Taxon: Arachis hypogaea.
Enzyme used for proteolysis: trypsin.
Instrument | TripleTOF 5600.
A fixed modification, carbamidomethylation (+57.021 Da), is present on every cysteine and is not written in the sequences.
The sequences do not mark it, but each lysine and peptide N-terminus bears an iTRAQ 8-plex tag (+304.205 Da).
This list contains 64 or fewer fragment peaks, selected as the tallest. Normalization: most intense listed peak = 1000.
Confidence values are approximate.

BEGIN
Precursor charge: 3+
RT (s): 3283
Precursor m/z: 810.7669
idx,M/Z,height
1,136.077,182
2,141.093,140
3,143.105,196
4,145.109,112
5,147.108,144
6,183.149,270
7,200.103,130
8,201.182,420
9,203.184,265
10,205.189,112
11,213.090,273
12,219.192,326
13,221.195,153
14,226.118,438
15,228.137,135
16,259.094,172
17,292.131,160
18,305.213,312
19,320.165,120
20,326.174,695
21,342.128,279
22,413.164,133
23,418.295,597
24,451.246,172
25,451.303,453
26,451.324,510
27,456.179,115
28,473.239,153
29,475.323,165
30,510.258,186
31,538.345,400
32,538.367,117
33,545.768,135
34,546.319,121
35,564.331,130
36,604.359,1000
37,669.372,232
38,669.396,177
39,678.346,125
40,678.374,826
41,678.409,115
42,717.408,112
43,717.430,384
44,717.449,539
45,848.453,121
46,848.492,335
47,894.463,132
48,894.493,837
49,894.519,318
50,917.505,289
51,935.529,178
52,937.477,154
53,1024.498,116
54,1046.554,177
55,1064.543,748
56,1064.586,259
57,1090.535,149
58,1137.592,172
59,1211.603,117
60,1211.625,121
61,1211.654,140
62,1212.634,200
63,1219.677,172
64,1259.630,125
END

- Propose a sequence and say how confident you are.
    LGEIMSEFPLDPQMSK (confidence 0.99)

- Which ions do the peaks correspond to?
  305.21 = tag ion; 326.17 = int. PLD; 418.30 = b1; 451.32 = y1; 473.24 = int. FPLD; 475.32 = b2; 538.35 = y2; 604.36 = b3; 669.40 = y3; 717.45 = b4; 848.49 = b5; 894.49 = y5; 917.51 = b6-H2O; 935.53 = b6; 1046.55 = b7-H2O; 1064.54 = b7; 1211.63 = b8; 1219.68 = y8

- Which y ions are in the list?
  y1, y2, y3, y5 and y8.

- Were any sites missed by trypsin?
  No missed sites.

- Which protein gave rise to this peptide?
  RNA helicase (Ahy_B07g086463, A0A444YA51), residues 485 to 500; number of other genes with the same peptide: 3.